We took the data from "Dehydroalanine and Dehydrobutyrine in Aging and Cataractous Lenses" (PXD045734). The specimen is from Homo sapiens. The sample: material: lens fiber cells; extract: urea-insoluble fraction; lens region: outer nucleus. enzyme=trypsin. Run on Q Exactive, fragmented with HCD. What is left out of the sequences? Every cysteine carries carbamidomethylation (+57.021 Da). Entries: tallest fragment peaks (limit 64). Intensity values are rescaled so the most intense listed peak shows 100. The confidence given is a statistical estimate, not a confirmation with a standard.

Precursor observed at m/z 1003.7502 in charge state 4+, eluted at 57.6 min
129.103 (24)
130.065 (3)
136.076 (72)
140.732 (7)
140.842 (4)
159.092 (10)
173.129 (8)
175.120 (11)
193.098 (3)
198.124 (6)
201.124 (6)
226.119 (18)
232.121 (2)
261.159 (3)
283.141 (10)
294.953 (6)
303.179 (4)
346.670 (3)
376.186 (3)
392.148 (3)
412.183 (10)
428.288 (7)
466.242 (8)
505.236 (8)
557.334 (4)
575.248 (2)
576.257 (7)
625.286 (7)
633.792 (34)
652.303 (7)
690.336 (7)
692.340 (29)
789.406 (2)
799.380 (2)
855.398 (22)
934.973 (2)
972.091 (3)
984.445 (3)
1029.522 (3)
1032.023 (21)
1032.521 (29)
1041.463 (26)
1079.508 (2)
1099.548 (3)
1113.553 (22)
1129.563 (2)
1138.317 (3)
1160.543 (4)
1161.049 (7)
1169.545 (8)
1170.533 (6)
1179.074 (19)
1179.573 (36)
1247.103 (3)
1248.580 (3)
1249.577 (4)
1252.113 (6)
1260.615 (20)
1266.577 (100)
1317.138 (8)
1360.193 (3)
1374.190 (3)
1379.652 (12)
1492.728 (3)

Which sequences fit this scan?
#1 SIKVEGGTWAVYERPNFAGYMYILPQGEYPEYQR (confidence 0.99)

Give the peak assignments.
m/z 175.120: y_1
m/z 303.179: y_2
m/z 466.242: y_3
m/z 692.340: y_5
m/z 346.670: y_5++
m/z 855.398: y_6
m/z 984.445: y_7
m/z 1041.463: y_8
m/z 1266.577: y_10
m/z 633.792: y_10++
m/z 1379.652: y_11
m/z 690.336: y_11++
m/z 1492.728: y_12
m/z 201.124: b_2
m/z 428.288: b_4
m/z 557.334: b_5
m/z 1032.023: b_19++
m/z 1113.553: b_20++
m/z 1179.074: b_21++
m/z 1260.615: b_22++
m/z 1317.138: b_23++
m/z 576.257: y_9-H2O++
m/z 1248.580: y_10-H2O
m/z 625.286: y_10-NH3++
m/z 1161.049: y_19-H2O++
m/z 173.129: a_2
m/z 198.124: internal PQ-CO
m/z 226.119: internal PQ
m/z 283.141: internal PQG
m/z 412.183: internal PQGE
m/z 575.248: internal PQGEY
m/z 136.076: Y immonium
m/z 159.092: W immonium
m/z 1032.521: b_19++ M+1
m/z 1179.573: b_21++ M+1
m/z 1249.577: y_10-H2O M+1

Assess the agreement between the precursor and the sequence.
Since the calculated m/z is 1003.7398, the error works out to +10.3 ppm.

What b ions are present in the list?
b2, b4, b5, b19, b20, b21, b22 and b23.

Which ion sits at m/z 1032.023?
m/z 1032.023 is labelled b_19++, which refers to the first 19 residues (SIKVEGGTWAVYERPNFAG), charge 2+.